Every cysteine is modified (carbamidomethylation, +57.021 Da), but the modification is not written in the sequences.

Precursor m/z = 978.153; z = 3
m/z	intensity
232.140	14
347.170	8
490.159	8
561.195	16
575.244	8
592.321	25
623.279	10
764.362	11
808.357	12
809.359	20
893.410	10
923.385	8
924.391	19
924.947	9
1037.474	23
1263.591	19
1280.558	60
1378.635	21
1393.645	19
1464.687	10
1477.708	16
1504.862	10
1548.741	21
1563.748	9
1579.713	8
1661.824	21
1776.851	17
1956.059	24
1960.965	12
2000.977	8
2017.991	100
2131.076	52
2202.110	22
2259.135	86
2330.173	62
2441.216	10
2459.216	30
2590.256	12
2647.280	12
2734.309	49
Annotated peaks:
347.170 internal AFQ
592.321 y5
764.362 y7
893.410 y8
1378.635 y12
1477.708 y13
1548.741 y14
1661.824 y15
1776.851 y16
1960.965 y18
2000.977 y19-NH3
2017.991 y19
2131.076 y20
2202.110 y21
2259.135 y22
2330.173 y23
2441.216 y24-H2O
2459.216 y24
2590.256 y25
2647.280 y26
2734.309 y27
Possible sequences: {"VVSGMEAGAIGLADIAVDQNKEGDAAFQR": "99%"}
PTMs: none
Molecular formula: C124H202N36O44S
Share of listed intensity explained: 66%
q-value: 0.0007
From protein: Uncharacterized protein (NEMVEDRAFT_v1g230812, A7SS28)
Position in protein: 213-241

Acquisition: This sample is of Nematostella vectensis origin. The proteins were cleaved with trypsin. Acquisition was done on Q Exactive. Where isotope peaks gave a fragment's charge, it was converted to its singly charged m/z.